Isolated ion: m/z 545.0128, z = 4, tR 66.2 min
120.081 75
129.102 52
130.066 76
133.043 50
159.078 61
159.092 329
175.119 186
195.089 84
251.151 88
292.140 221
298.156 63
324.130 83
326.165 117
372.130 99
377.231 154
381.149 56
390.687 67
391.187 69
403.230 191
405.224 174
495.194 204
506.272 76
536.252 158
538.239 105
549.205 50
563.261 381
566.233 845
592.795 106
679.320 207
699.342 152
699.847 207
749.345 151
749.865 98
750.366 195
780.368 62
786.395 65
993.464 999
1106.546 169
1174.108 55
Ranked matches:
1) DAHGNAITPGHLPFWC[Carbamidomethyl]LDR | secure
Formula: C97H141N29O27S
Theoretical neutral mass: 2176.0272 Da
Precursor error: -2.4 ppm
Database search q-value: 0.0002
Protein: DNA, SC005 (AO090005001321, Q2UQB2)
Taxon: Aspergillus oryzae
Order not fixed by the main ion series: D1-H3, P9-H11, P13-F14, L17-D18
Matched peaks: 175.119 [y1 +R] | 403.230 [y3 +LD] | 563.261 [y4 +C[Carbamidomethyl]] | 749.345 [y5 +W] | 993.464 [y7 +PF] | 1106.546 [y8 +L] | 699.342 [y11^2 +PGH] | 749.865 [y12^2 +T] | 324.130 [b3 +DAH] | 381.149 [b4 +G] | 495.194 [b5 +N] | 566.233 [b6 +A] | 679.320 [b7 +I] | 780.368 [b8 +T] | 390.687 [b8^2] | 536.252 [b11^2 +PGH] | 592.795 [b12^2 +L] | 549.205 [b6-NH3] | 159.078 [a2] | 538.239 [a6] | 195.089 [internal-HG] | 251.151 [internal-HL] | 292.140 [internal-PGH] | 405.224 [internal-PGHL] | 120.081 [imm(F)] | 133.043 [imm(C(cam))] | 159.092 [imm(W)] | 699.847 [y11^2 isotope]

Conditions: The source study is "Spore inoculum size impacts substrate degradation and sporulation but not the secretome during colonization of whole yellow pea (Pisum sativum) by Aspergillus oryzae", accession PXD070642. The study's record names Lathyrus oleraceus and Aspergillus oryzae RIB40. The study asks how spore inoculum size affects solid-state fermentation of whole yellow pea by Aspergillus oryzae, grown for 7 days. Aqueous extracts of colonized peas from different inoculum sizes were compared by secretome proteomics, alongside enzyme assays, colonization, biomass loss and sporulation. Sample details: material: aqueous extract of colonized pea; time: 7 days; medium: whole yellow pea (solid-state fermentation). The enzyme used for digestion was trypsin. Acquisition instrument: Orbitrap Exploris 480.